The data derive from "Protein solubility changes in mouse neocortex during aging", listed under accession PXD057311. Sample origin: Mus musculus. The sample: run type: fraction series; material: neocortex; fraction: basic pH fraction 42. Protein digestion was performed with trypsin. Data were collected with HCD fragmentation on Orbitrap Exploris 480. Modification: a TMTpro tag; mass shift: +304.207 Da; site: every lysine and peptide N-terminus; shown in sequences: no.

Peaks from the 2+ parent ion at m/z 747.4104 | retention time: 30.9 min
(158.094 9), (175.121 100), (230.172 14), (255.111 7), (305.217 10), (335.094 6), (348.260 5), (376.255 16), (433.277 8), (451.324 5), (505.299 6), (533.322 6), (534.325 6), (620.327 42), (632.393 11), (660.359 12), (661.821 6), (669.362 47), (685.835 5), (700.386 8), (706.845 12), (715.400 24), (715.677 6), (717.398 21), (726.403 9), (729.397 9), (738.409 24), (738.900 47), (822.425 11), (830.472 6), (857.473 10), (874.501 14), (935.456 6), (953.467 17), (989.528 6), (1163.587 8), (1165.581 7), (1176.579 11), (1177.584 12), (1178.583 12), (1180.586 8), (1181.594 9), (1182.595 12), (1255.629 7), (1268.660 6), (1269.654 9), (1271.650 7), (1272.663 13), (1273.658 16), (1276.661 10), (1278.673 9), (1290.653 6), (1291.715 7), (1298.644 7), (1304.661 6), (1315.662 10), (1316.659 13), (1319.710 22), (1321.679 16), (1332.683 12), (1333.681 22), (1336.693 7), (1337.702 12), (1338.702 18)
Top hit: AEDTTMPIRR [0.99]
PTMs: only the fixed ones; Formula: C56[13C]7H109N17[15N]2O20S; Calculated monoisotopic mass: 1492.7993 Da; Mass error: +4.7 ppm; Residues whose order the peaks leave open: P7-R9
Peak identities:
y1 175.121
precursor-NH3²⁺ 738.900
b3 620.327
precursor-H2O²⁺ 738.409
b9 1319.710
b6 953.467
b1 376.255
y7 874.501
b9²⁺ 660.359
b5 822.425
intact tag 305.217
y7-NH3 857.473
y1-NH3 158.094
a9 1291.715
y8 989.528
b2 505.299
b6-H2O 935.456
a1 348.260